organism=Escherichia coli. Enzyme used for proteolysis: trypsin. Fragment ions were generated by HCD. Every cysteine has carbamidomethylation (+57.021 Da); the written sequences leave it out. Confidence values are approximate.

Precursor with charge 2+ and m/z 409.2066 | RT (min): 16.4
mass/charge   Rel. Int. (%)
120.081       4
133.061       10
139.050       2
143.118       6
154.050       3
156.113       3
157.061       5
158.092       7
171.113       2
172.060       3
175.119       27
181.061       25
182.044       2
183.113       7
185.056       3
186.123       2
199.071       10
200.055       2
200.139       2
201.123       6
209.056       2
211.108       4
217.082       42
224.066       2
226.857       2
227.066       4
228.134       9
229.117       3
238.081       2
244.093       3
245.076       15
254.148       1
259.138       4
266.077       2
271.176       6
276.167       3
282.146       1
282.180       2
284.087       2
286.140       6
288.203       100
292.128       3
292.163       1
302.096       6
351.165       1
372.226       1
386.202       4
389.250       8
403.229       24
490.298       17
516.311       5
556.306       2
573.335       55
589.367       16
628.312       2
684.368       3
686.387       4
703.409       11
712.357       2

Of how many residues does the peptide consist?
7 residues.

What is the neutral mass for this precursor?
First m/z − 1.00728, then × 2: 816.399 Da.

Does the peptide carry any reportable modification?
Yes, as follows: deamidation on Q2.

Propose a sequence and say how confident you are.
{"DQ(deam)GIDLR": 0.98}

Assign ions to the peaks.
143.12 is int(GI-CO) | 158.09 is y1-NH3 | 171.11 is int(GI) | 175.12 is y1 | 201.12 is int(ID-CO) | 217.08 is a2 | 227.07 is b2-H2O | 229.12 is int(ID) | 245.08 is b2 | 271.18 is y2-NH3 | 284.09 is b3-H2O | 286.14 is int(GID) | 288.20 is y2 | 302.10 is b3 | 386.20 is y3-NH3 | 403.23 is y3 | 516.31 is y4 | 556.31 is y5-NH3 | 573.34 is y5 | 684.37 is y6-H2O

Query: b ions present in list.
b2 and b3.

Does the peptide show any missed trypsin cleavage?
The peptide contains none.

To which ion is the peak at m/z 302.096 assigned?
m/z: 302.096 | Ion: b3 | Description: the first 3 residues (DQG), charge 1+